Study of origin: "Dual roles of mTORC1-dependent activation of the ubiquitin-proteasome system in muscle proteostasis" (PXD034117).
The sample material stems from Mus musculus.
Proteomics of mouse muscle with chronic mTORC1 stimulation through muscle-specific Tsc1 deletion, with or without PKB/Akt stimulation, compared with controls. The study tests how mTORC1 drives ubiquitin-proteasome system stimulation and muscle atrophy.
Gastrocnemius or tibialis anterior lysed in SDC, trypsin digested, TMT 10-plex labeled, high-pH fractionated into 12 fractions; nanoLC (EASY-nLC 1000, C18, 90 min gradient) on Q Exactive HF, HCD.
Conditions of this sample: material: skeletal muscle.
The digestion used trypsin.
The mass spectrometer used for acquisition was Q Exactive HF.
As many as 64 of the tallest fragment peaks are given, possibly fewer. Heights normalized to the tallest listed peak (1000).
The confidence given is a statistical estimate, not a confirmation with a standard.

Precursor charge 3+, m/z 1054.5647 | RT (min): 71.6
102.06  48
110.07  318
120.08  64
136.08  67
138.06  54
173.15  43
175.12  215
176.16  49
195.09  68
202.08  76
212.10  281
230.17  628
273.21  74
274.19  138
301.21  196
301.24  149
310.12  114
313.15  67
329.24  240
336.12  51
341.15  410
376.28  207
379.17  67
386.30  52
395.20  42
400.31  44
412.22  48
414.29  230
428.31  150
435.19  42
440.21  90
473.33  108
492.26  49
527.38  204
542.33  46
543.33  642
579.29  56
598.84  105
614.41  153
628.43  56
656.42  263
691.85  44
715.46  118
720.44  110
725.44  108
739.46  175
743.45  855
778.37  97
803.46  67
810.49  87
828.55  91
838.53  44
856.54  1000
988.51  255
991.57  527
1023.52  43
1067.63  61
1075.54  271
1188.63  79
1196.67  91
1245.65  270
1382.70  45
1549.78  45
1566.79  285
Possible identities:
1) [TMT6plex]-AILSELPNEVSNVPSHGISPISNSSEVR (0.99)
Mods: a TMT 6/10/11-plex tag on the N-terminus; Formula: C133[13C]4H226N37[15N]O47; Monoisotopic mass: 3160.6567 Da; Cleavages seen: 17 of 27; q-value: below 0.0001; Protein: Dystonin (Dst, Q91ZU6); Organism: Mus musculus; Order not fixed by the main ion series: P7-N8, V10-V13, P14-S15, P20-I21, S22-E26
Fragment matches: 102.06 imm. E, 110.07 imm. H, 175.12 y1, 195.09 int. HG, 202.08 int. SN, 212.10 int. PN, 230.17 tag ion, 273.21 a1, 274.19 y2, 301.21 b1, 341.15 int. PNE, 379.17 int. PSHG, 386.30 a2, 412.22 int. PISN, 414.29 b2, 440.21 int. PNEV, 492.26 int. PSHGI, 527.38 b3, 579.29 int. PSHGIS, 614.41 b4, 691.85 y13++, 715.46 a5, 725.44 b5-H2O, 743.45 b5, 778.37 y7, 828.55 a6, 838.53 b6-H2O, 856.54 b6, 988.51 y9, 1067.63 b8, 1075.54 y10, 1188.63 y11, 1196.67 b9, 1245.65 y12, 1382.70 y13, 1566.79 y15